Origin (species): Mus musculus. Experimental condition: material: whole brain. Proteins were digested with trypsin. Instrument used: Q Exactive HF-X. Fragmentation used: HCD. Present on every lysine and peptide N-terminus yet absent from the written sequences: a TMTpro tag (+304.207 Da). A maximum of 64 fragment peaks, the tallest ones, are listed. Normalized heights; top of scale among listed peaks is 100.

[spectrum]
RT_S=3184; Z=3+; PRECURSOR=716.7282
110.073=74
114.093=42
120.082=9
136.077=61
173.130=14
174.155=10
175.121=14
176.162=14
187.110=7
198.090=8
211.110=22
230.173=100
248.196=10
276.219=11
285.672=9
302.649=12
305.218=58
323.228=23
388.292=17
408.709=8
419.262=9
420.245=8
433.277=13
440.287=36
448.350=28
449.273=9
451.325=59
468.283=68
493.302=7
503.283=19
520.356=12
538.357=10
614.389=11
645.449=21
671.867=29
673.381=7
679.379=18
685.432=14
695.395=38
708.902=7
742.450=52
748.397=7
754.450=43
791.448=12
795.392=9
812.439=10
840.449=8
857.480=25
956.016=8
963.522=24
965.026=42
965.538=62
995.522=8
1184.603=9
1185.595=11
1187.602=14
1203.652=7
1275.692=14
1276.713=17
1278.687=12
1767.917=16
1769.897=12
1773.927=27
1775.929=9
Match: M(ox)DYEKN(deam)GFSK
Probability: 0.99
Modified residues: oxidation on M1 and deamidation on N6 | Monoisotopic mass: 2147.1390 Da | Cleavages seen: 6 of 9 | Protein match: 17S U2 SnRNP complex component HTATSF1 (Htatsf1, Q8BGC0) | Residues: 508-517 | Organism: Mus musculus | Stretches of unproven order: M1-D2, Y3-K5
Peak annotations: 120.082 [Imm-F]; 136.077 [Imm-Y]; 305.218 [cleaved tag]; 451.325 [y1]; 503.283 [b2-CH4SO]; 538.357 [y2]; 685.432 [y3]; 695.395 [prec-CH4SO 3+]; 742.450 [y4]; 791.448 [y8 2+]; 795.392 [b4-CH4SO]; 840.449 [y5-NH3]; 857.480 [y5]